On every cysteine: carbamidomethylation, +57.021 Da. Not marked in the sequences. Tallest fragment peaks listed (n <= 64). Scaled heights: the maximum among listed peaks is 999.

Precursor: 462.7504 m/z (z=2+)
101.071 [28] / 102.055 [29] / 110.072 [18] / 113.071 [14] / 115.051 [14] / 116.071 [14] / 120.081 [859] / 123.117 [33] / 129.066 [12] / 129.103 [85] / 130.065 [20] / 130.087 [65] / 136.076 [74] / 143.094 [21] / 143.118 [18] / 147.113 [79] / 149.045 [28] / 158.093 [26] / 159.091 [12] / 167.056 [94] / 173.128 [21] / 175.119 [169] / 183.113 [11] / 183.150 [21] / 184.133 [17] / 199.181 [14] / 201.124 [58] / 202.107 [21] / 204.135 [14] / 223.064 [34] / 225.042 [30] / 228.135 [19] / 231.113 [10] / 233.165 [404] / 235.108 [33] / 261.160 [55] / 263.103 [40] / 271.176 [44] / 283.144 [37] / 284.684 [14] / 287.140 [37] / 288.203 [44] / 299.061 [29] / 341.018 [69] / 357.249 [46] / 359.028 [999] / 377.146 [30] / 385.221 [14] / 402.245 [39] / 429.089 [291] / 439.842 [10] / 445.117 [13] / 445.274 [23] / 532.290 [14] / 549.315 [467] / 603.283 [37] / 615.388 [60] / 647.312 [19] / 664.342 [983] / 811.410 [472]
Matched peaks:
m/z 175.119: y1
m/z 288.203: y2
m/z 402.245: y3
m/z 549.315: y4
m/z 664.342: y5
m/z 811.410: y6
m/z 261.160: b2
m/z 158.093: y1-17
m/z 271.176: y2-17
m/z 385.221: y3-17
m/z 532.290: y4-17
m/z 647.312: y5-17
m/z 233.165: a2
m/z 228.135: int. NL
m/z 235.108: int. FD-28
m/z 263.103: int. FD
m/z 377.146: int. DFN
m/z 120.081: imm F
Peptide matches:
1. LFDFNLR - 99%
Modifications: none | Cleavages seen: 6 of 6 | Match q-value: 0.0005 | Taxon: Trypanosoma brucei

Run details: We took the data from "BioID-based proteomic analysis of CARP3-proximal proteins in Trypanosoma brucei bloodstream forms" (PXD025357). The specimen is from Trypanosoma brucei. The sample: material: cells; time: bloodstream form. Enzymatic digestion was performed using trypsin. Recorded on Q Exactive. Fragment peaks have been charge-reduced to 1+ wherever their charge could be determined.